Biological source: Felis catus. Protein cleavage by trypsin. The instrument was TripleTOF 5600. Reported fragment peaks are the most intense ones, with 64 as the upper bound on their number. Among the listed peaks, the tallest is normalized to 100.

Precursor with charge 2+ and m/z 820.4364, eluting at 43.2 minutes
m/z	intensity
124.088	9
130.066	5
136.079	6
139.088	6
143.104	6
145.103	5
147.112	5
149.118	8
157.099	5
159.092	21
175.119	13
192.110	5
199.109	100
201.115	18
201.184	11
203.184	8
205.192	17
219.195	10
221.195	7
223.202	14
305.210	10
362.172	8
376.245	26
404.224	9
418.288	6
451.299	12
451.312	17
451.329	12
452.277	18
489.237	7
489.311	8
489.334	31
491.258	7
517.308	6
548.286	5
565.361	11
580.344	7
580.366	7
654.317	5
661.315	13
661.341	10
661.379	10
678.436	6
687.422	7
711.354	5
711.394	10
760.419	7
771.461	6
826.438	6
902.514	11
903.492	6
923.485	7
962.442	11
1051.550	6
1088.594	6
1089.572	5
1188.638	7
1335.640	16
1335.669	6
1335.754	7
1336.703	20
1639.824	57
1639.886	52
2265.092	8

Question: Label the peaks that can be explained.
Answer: y1 = 175.119; y4 = 489.237; y6 = 661.315; y8 = 962.442; b1 = 452.277; b2 = 565.361; b3 = 678.436; b9 = 1336.703; immonium W = 159.092; intact tag = 305.210

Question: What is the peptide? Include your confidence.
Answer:
#1 [+304.2054]-FLIWDTAGQER | 99%

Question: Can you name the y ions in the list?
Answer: y1, y4, y6 and y8.